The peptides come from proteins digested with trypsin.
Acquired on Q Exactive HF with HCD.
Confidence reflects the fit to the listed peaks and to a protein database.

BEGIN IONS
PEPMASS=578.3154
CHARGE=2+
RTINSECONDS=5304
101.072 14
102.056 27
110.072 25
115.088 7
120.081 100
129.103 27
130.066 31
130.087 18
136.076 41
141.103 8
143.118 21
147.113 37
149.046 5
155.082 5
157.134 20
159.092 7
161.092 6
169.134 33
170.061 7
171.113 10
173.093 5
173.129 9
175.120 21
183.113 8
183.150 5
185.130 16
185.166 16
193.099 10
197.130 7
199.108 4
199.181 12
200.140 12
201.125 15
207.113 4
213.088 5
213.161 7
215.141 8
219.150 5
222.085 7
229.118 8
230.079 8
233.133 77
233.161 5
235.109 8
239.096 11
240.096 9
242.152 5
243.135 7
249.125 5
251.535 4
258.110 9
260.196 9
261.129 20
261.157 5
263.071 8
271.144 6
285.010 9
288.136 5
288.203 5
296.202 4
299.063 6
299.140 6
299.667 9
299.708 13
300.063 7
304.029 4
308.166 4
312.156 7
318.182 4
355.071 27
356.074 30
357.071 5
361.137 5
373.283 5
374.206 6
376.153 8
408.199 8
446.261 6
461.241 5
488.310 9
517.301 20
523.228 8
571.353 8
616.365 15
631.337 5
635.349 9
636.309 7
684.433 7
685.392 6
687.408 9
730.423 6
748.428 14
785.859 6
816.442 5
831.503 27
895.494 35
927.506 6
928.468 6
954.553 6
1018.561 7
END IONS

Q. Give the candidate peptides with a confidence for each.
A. M[+15.9949]IFLM[+15.9949]DLLK
How sure: 99%

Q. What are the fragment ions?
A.
120.081 → imm. F
233.133 → a2+
147.113 → y1+
895.494 → y7+
831.503 → y7-CH4SO+
129.103 → y1-H2O+
261.129 → b2+
130.087 → y1-NH3+
748.428 → y6+
260.196 → y2+
635.349 → y5+
488.310 → y4+
376.153 → internal-LM[+15.9949]D
523.228 → internal-FLM[+15.9949]D
408.199 → b3+
197.130 → b2-CH4SO+
684.433 → y6-CH4SO+
730.423 → y6-H2O+
373.283 → y3+